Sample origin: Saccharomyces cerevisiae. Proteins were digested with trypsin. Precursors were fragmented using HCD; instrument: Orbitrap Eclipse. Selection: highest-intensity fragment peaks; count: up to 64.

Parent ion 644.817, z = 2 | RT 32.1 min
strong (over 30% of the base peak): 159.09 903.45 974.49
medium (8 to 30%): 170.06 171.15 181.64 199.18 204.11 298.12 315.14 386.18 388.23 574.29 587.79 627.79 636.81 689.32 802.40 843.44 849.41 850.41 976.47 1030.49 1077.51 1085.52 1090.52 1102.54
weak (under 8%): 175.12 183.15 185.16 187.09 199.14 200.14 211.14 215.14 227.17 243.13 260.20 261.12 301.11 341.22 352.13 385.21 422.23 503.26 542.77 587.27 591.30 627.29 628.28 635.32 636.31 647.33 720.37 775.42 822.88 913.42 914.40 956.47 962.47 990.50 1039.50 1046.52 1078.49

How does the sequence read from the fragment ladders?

Precursor m/z 644.817, charge 2+, neutral mass 1287.619 Da.

y ions read from the C-terminal end; the starting point is water plus a proton (19.018):
y1 175.12: +156.10 = R
y3 388.23: +213.11 = a gap that may be G + R, or N + V (this step gives no order)
y4 503.26: +115.03 = D
y5 574.29: +71.03 = A
y6 689.32: +115.03 = D
y7 802.40: +113.08 = L/I
y8 903.45: +101.05 = T
y9 974.49: +71.04 = A
y10 1102.54: +128.05 = Q
Interval from the last y ion to the full peptide (MH+): 186.09 = W

b ladder, read from the N-terminal end, beginning with a proton (1.007):
b2 315.14: +314.13 = a gap that may be Q + W (this step gives no order)
b3 386.18: +71.04 = A

Result: WQATLDAD[213.11 Da]R, incomplete where a mass is shown. L is written for L/I.

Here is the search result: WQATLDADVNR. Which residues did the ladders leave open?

213.11: VN, 213.111 by calculation
Peptide mass: 1287.621 Da (calculated).

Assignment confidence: 99%
Annotated peaks: y1 (175.12); y3 (388.23); y4 (503.26); y5 (574.29); y6 (689.32); y7 (802.40); y8 (903.45); y9 (974.49); y10 (1102.54); b2 (315.14); b3 (386.18); y9-H2O (956.47); y10-NH3 (1085.52); y10-H2O^2+ (542.77); b2-NH3 (298.12); TL internal (215.14); W immonium (159.09)